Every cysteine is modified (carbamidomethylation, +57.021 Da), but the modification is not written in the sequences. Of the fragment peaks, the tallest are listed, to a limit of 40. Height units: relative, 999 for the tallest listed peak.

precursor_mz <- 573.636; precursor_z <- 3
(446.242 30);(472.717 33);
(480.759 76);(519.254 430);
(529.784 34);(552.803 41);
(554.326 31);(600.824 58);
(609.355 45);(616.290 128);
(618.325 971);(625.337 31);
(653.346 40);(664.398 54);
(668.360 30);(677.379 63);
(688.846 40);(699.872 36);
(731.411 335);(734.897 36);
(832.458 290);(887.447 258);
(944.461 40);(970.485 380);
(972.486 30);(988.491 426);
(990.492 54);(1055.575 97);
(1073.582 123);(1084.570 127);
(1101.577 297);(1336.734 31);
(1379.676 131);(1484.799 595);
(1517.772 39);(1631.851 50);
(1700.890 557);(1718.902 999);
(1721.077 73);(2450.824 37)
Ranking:
* SFMHIGK(+86.04)TIVWEGK, 90%
Modifications: hydroxyisobutyrylation on K7
Elemental formula: C80H123N19O21S
Monoisotopic mass: 1717.8862 Da
Order not shown by the fragments: H4-I5, G6-K7, W11-K14
Peak assignments:
(446.242 30) unassigned;(472.717 33) unassigned;
(480.759 76) unassigned;(519.254 430) y4;
(529.784 34) unassigned;(552.803 41) unassigned;
(554.326 31) unassigned;(600.824 58) b10^2;
(609.355 45) unassigned;(616.290 128) b5;
(618.325 971) y5;(625.337 31) unassigned;
(653.346 40) unassigned;(664.398 54) unassigned;
(668.360 30) unassigned;(677.379 63) y11^2;
(688.846 40) unassigned;(699.872 36) unassigned;
(731.411 335) y6;(734.897 36) unassigned;
(832.458 290) y7;(887.447 258) b7;
(944.461 40) unassigned;(970.485 380) b8-H2O;
(972.486 30) unassigned;(988.491 426) b8;
(990.492 54) unassigned;(1055.575 97) unassigned;
(1073.582 123) a9;(1084.570 127) unassigned;
(1101.577 297) b9;(1336.734 31) y11-NH3;
(1379.676 131) unassigned;(1484.799 595) y12;
(1517.772 39) unassigned;(1631.851 50) y13;
(1700.890 557) unassigned;(1718.902 999) precursor;
(1721.077 73) unassigned;(2450.824 37) unassigned

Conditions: Species sampled: Mus musculus. Sample conditions: material: kidney. The enzyme used for digestion was trypsin. Recorded on timsTOF Pro. These are deconvoluted peaks, so an ion of higher charge, the precursor included, can appear at its 1+ m/z.